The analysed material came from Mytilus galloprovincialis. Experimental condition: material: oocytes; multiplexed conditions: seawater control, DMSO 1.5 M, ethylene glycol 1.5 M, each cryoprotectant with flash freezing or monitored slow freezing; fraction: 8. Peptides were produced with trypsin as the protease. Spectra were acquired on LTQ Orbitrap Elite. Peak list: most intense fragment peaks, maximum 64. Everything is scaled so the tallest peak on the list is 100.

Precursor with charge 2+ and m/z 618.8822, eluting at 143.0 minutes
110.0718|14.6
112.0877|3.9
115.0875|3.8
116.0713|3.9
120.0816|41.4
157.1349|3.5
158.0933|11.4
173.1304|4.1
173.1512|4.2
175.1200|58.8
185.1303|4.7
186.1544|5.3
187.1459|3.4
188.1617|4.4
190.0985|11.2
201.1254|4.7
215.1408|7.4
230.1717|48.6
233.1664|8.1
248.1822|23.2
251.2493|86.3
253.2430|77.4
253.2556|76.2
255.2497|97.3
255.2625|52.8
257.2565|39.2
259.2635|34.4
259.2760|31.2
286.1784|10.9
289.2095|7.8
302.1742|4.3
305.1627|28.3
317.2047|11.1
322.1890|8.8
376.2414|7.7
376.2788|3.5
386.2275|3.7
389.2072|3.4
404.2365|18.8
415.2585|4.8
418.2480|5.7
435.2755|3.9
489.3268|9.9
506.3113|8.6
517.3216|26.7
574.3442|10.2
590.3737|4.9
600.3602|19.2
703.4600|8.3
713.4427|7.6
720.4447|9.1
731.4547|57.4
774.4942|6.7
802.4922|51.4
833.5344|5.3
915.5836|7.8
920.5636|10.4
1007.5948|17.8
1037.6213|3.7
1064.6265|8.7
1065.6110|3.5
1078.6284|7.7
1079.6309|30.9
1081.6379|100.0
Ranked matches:
1. [+229.1629]-SSLTLALFR, probability 0.99
Modifications: a TMT 6/10/11-plex tag on the N-terminus
Calculated mass: 1235.7441 Da
Precursor error: +4.7 ppm
Backbone bonds with an ion: 7 of 8
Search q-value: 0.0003
Taxon: Mytilus galloprovincialis
Order not fixed by the main ion series: T4-L5
Peaks accounted for:
m/z 112.0877: immonium R-NH3
m/z 120.0816: immonium F
m/z 158.0933: y1-NH3
m/z 175.1200: y1
m/z 230.1717: intact tag
m/z 286.1784: int. TLA
m/z 289.2095: a1
m/z 302.1742: int. SLT
m/z 305.1627: y2-NH3
m/z 317.2047: b1
m/z 322.1890: y2
m/z 376.2414: a2
m/z 386.2275: b2-H2O
m/z 404.2365: b2
m/z 415.2585: int. SLTL
m/z 418.2480: y3-NH3
m/z 435.2755: y3
m/z 489.3268: a3
m/z 506.3113: y4
m/z 517.3216: b3
m/z 600.3602: b4-H2O
m/z 703.4600: a5
m/z 713.4427: b5-H2O
m/z 720.4447: y6
m/z 731.4547: b5
m/z 774.4942: a6
m/z 802.4922: b6
m/z 833.5344: y7
m/z 915.5836: b7
m/z 920.5636: y8